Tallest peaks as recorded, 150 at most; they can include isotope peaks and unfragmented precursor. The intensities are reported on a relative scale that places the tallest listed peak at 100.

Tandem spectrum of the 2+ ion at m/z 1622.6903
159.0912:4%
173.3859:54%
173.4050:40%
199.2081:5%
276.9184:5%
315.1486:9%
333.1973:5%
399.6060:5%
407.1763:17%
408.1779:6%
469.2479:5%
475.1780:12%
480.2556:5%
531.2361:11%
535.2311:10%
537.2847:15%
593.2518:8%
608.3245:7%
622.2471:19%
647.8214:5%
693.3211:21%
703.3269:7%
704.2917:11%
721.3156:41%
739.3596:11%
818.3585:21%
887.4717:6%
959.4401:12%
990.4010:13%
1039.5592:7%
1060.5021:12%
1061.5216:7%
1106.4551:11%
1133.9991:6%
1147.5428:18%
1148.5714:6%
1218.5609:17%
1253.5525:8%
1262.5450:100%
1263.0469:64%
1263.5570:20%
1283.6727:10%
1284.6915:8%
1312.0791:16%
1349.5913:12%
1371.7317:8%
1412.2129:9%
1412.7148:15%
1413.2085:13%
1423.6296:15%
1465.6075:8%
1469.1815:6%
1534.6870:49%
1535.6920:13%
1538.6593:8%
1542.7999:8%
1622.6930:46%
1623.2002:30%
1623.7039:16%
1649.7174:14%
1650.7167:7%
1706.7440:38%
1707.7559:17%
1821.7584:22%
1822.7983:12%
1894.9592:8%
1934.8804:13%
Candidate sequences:
1) WQC(+57.02)FVPC(+57.02)GAGFLN(+0.98)GN(+0.98)GGAMASTGYMAGFWK (99%)
Modified residues: carbamidomethylation on C3, carbamidomethylation on C7, deamidation on N13 and deamidation on N15
Molecular formula: C146H202N36O41S4
Calculated monoisotopic mass: 3243.3711 Da
Precursor error: -1.6 ppm
Intensity explained: 74%
Bond coverage: 22 of 29
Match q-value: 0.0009
Protein's organism: Ferrimicrobium acidiphilum
Neutral mass: 3243.366 Da
Fragment matches: 159.09 (immonium W) | 315.15 (b2) | 333.20 (y2) | 407.18 (internal C(+57.02)FV) | 408.18 (internal C(+57.02)FV M+1) | 475.18 (b3) | 480.26 (y3) | 535.23 (internal QC(+57.02)FV) | 537.28 (y4) | 608.32 (y5) | 622.25 (b4) | 693.32 (a5) | 704.29 (b5-NH3) | 721.32 (b5) | 739.36 (y6) | 818.36 (b6) | 959.44 (y8) | 1060.50 (y9) | 1106.46 (b9) | 1134.00 (y23²⁺) | 1147.54 (y10) | 1218.56 (y11) | 1253.55 (y25-H2O²⁺) | 1262.55 (y25²⁺) | 1263.05 (y25²⁺ M+1) | 1263.56 (y25²⁺ M+2) | 1312.08 (y26²⁺) | 1349.59 (y12) | 1423.63 (b12) | 1465.61 (y28²⁺) | 1534.69 (y15) | 1535.69 (y15 M+1) | 1538.66 (b13) | 1622.69 (prec²⁺) | 1623.20 (prec²⁺ M+1) | 1623.70 (prec²⁺ M+2) | 1649.72 (y16) | 1650.72 (y16 M+1) | 1706.74 (y17) | 1707.76 (y17 M+1) | 1821.76 (y18) | 1934.88 (y19)

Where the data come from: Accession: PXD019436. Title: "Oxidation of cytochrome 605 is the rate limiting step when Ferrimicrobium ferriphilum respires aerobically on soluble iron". Taxonomy: Ferrimicrobium acidiphilum DSM 19497. Conditions of this sample: run type: fraction series; strain: DSM 19497; material: cells; fraction: basic reverse phase fraction 05. The sample was digested using trypsin. Tandem mass spectra were obtained on Orbitrap Fusion by means of HCD fragmentation.